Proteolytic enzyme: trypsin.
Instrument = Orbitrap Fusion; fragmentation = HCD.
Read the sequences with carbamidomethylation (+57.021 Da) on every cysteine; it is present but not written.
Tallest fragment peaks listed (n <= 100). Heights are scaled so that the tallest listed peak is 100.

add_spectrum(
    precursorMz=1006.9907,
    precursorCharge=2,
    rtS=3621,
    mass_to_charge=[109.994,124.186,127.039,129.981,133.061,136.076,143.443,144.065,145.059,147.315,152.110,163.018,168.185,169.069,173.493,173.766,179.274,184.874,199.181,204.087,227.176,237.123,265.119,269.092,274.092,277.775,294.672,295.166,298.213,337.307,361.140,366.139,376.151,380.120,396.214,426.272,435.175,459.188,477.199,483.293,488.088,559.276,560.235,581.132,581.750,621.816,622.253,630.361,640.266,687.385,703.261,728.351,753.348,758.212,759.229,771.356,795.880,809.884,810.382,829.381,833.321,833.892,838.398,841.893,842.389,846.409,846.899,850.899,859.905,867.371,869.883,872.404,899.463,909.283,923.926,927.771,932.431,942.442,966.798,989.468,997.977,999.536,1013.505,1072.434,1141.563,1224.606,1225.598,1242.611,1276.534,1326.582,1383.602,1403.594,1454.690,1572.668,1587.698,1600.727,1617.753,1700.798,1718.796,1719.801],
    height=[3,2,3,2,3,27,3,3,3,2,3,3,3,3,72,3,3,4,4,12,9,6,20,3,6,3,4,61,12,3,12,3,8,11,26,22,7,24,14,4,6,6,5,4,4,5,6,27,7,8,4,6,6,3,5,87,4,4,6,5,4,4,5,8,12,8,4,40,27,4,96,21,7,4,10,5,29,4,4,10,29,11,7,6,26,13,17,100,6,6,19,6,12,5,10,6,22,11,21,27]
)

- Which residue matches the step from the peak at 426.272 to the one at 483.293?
  The match is glycine (G): gap 57.021, residue mass 57.021.

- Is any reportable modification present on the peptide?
  No reportable modification.

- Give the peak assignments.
  1242.611 = b12; 771.356 = y6; 295.166 = y2; 997.977 = precursor-H2O++; 136.076 = immonium Y; 630.361 = b6; 1719.801 = b16 isotope; 396.214 = y3; 1141.563 = b11; 1617.753 = b15; 426.272 = b4; 1718.796 = b16; 872.404 = y7; 265.119 = YT internal; 1383.602 = y12; 477.199 = TPDY internal; 1224.606 = b12-H2O; 1454.690 = b14; 298.213 = b3; 1700.798 = b16-H2O; 1587.698 = y14; 227.176 = b2; 687.385 = b7; 376.151 = PDY internal; 1013.505 = b10; 899.463 = b9; 640.266 = PDYTY internal; 753.348 = y6-H2O; 559.276 = y4; 1326.582 = y11; 1600.727 = b15-NH3; 237.123 = YT-CO internal; 199.181 = a2; 483.293 = b5

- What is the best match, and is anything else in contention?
  - ILAQGFGPDNQTPDYTYL | 99%

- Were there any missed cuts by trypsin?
  Zero.

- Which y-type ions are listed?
  y2, y3, y4, y6, y7, y11, y12 and y14.

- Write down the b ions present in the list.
  b2, b3, b4, b5, b6, b7, b9, b10, b11, b12, b14, b15 and b16.